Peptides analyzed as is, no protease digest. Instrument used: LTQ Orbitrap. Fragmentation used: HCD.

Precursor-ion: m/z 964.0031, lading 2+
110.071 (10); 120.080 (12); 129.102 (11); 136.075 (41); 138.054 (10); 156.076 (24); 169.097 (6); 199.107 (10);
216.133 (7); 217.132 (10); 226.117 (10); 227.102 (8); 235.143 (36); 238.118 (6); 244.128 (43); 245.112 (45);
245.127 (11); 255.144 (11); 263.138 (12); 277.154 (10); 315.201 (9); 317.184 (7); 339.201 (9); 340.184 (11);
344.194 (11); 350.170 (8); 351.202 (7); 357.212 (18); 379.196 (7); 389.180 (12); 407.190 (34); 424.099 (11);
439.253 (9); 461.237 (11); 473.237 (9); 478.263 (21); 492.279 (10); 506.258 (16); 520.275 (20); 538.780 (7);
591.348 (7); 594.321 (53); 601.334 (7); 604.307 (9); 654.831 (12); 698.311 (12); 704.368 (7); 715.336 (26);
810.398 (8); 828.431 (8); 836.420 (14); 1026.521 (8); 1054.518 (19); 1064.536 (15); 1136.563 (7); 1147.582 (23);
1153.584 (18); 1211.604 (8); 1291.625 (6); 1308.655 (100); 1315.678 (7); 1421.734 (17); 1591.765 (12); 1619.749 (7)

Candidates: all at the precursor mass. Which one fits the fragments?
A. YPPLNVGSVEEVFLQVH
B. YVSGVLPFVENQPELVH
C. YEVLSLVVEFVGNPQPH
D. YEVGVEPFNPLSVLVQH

Final answer: B, YVSGVLPFVENQPELVH. Looking at matched b and y ions, we get 3 for A, 13 for B, 1 for C and 1 for D.

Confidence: confident
Interpreted peaks: 156.076 = y1 +H | 255.144 = y2 +V | 594.321 = y5 +PEL | 836.420 = y7 +NQ | 1064.536 = y9 +VE | 1211.604 = y10 +F | 1308.655 = y11 +P | 654.831 = y11++ | 1421.734 = y12 +L | 263.138 = b2 +YV | 350.170 = b3 +S | 407.190 = b4 +G | 506.258 = b5 +V | 704.368 = y6-H2O | 1291.625 = y11-NH3 | 245.127 = b2-H2O | 389.180 = b4-H2O | 601.334 = b6-H2O | 235.143 = a2 | 379.196 = a4 | 478.263 = a5 | 199.107 = PE-CO internal | 226.117 = QP internal | 227.102 = PE internal | 244.128 = VSG internal | 340.184 = PEL internal | 344.194 = PFV internal | 357.212 = SGVL internal | 439.253 = PELV internal | 473.237 = PFVE internal | 715.336 = PFVENQ internal | 110.071 = H immonium | 120.080 = F immonium | 136.075 = Y immonium